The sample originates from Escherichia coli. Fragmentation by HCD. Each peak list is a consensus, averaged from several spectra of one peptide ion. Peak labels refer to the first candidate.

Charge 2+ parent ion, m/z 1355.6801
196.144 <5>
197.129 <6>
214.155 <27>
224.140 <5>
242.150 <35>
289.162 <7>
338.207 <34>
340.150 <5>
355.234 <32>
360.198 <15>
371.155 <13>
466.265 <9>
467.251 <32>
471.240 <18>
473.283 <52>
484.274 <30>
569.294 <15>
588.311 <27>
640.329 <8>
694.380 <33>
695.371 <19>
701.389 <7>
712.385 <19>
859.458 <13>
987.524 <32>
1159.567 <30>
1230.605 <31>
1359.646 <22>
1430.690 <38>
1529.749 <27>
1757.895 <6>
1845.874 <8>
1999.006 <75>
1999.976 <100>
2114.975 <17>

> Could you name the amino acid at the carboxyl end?
Arginine, written R.

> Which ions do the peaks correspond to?
289.162 (y2 +NR), 360.198 (y3 +A), 473.283 (y4 +L), 588.311 (y5 +D), 701.389 (y6 +I), 859.458 (y8 +SA), 987.524 (y10 +GA), 1159.567 (y12 +GD), 1230.605 (y13 +A), 1359.646 (y14 +E), 1430.690 (y15 +A), 1529.749 (y16 +V), 242.150 (b2 +QL), 355.234 (b3 +L), 484.274 (b4 +E), 712.385 (b6 +LD), 224.140 (b2-H2O), 338.207 (b3-NH3), 466.265 (b4-H2O), 467.251 (b4-NH3), 694.380 (b6-H2O), 695.371 (b6-NH3), 214.155 (a2), 371.155 (int. PGSE), 471.240 (int. LELD), 569.294 (int. PGSEVV)

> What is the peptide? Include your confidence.
1) QLLELDPGSEVVAEAGDGASAIDLANR (almost certain)